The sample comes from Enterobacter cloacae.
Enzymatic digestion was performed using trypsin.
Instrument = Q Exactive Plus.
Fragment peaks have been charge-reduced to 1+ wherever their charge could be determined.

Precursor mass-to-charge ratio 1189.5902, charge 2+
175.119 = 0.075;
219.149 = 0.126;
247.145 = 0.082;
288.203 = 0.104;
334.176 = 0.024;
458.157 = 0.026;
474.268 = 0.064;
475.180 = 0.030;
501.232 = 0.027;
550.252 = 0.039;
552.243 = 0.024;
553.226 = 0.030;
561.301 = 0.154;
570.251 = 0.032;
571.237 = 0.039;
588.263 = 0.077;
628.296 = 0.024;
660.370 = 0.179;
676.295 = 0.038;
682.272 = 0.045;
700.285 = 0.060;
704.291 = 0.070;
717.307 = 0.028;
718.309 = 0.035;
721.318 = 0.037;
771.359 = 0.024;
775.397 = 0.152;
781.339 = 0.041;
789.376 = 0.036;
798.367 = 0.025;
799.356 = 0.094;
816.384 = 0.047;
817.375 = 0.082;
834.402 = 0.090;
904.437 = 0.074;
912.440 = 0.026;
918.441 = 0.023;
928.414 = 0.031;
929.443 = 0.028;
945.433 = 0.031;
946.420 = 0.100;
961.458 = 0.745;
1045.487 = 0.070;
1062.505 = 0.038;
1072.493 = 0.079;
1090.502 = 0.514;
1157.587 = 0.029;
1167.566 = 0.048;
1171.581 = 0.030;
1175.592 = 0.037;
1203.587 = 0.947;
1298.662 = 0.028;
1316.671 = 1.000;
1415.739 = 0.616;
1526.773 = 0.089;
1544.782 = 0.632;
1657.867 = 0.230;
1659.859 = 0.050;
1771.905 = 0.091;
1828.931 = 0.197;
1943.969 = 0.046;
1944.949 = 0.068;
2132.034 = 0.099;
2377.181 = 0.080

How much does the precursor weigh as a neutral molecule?
It is 2377.166 Da, since (m/z − 1.00728) × 2 gives that value.

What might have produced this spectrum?
FVSTDGNLEVILEGEDVSGEIR (99%)

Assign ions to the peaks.
175.119  y1
288.203  y2
474.268  y4
561.301  y5
660.370  y6
775.397  y7
904.437  y8
961.458  y9
1090.502  y10
1203.587  y11
1316.671  y12
1415.739  y13
1544.782  y14
1657.867  y15
1771.905  y16
1828.931  y17
1943.969  y18
2132.034  y20
247.145  b2
334.176  b3
550.252  b5
721.318  b7
834.402  b8
1062.505  b10
1175.592  b11
1072.493  y10-H2O
1298.662  y12-H2O
1526.773  y14-H2O
704.291  b7-NH3
816.384  b8-H2O
817.375  b8-NH3
945.433  b9-H2O
946.420  b9-NH3
1045.487  b10-NH3
1157.587  b11-H2O
219.149  a2

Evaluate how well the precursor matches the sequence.
+0.4 ppm, based on a calculated m/z of 1189.5897.